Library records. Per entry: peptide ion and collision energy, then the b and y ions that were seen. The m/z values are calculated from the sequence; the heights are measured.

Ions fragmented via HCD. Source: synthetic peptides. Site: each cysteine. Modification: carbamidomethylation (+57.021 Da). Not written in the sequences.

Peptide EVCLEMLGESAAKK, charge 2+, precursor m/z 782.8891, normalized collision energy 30
147.113 13 y(1)
229.118 15 b(2)
275.208 14 y(2)
346.245 12 y(3)
389.149 50 b(3)
417.282 8 y(4)
467.755 1 y(9)²⁺
502.233 13 b(4)
504.314 22 y(5)
588.818 6 y(11)²⁺
631.276 19 b(5)
633.357 13 y(6)
668.834 71 y(12)²⁺
690.378 100 y(7)
718.368 9 y(13)²⁺
762.316 7 b(6)
803.462 60 y(8)
875.400 4 b(7)
932.422 1 b(8)
934.503 77 y(9)
1063.545 90 y(10)
1176.629 47 y(11)
1336.660 36 y(12)

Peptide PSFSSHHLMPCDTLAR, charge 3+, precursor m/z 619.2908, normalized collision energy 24
175.119 2 y(1)
185.092 15 b(2)
332.160 2 b(3)
390.675 27 b(7)²⁺
416.703 66 y(7)²⁺
447.217 54 b(8)²⁺
460.288 7 y(4)
482.223 3 y(8)²⁺
512.737 65 b(9)²⁺
575.315 4 y(5)
607.294 16 y(10)²⁺
643.283 10 b(6)
698.792 4 b(12)²⁺
719.340 3 y(12)²⁺
735.345 10 y(6)
762.856 23 y(13)²⁺
780.342 4 b(7)
832.398 100 y(7)
836.390 56 y(14)²⁺
879.906 65 y(15)²⁺
893.426 8 b(8)
963.439 27 y(8)
1024.467 26 b(9)
1076.523 12 y(9)

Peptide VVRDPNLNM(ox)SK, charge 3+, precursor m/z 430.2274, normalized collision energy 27
147.113 7 y(1)
178.126 1 b(3)²⁺
199.144 13 b(2)
234.145 14 y(2)
235.640 39 b(4)²⁺
284.166 6 b(5)²⁺
304.657 8 y(5)²⁺
341.188 18 b(6)²⁺
355.245 5 b(3)
381.180 25 y(3)
397.730 5 b(7)²⁺
410.205 19 y(7)²⁺
470.272 75 b(4)
495.223 82 y(4)
545.769 81 y(9)²⁺
567.325 18 b(5)
571.785 1 b(10)²⁺
595.303 100 y(10)²⁺
608.307 48 y(5)
681.368 77 b(6)
722.350 8 y(6)
794.452 4 b(7)
819.403 6 y(7)

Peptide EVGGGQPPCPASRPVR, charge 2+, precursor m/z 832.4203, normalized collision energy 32
175.119 42 y(1)
371.240 24 y(3)
400.183 8 b(5)
528.241 12 b(6)
568.803 100 y(10)²⁺
689.854 8 y(13)²⁺
718.365 18 y(14)²⁺
767.899 67 y(15)²⁺
782.463 10 y(7)
942.494 9 y(8)
1039.547 7 y(9)
1136.599 26 y(10)
1293.600 14 b(13)
1489.722 19 b(15)

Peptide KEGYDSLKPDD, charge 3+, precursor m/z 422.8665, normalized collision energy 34
134.045 52 y(1)
249.072 10 y(2)
258.145 17 b(2)
315.166 17 b(3)
346.124 100 y(3)
474.219 65 y(4)
478.230 23 b(4)
567.277 2 b(10)²⁺
587.304 12 y(5)
593.257 27 b(5)
674.336 6 y(6)
680.289 10 b(6)
793.373 6 b(7)

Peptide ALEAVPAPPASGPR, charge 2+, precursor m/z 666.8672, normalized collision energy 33
185.128 11 b(2)
314.171 14 b(3)
341.188 7 y(7)²⁺
385.208 18 b(4)
425.233 1 y(9)²⁺
484.277 2 b(5)
584.315 1 y(6)
681.368 6 y(7)
752.405 2 y(8)
849.458 100 y(9)
948.526 3 y(10)
1019.563 2 y(11)

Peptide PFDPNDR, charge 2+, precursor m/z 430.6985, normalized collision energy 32
175.119 13 y(1)
245.128 5 b(2)
251.124 1 y(4)²⁺
290.146 1 y(2)
360.155 8 b(3)
404.189 1 y(3)
501.242 100 y(4)
616.269 16 y(5)
763.337 19 y(6)

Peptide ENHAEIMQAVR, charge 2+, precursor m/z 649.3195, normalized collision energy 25
175.119 12 y(1)
244.093 4 b(2)
274.187 4 y(2)
345.224 7 y(3)
381.152 30 b(3)
452.189 17 b(4)
473.283 9 y(4)
527.777 100 y(9)²⁺
581.231 14 b(5)
584.798 20 y(10)²⁺
604.324 26 y(5)
694.315 9 b(6)
717.408 24 y(6)
825.356 4 b(7)
846.450 49 y(7)
917.487 52 y(8)
953.415 2 b(8)
1024.452 3 b(9)
1054.546 7 y(9)
1123.520 4 b(10)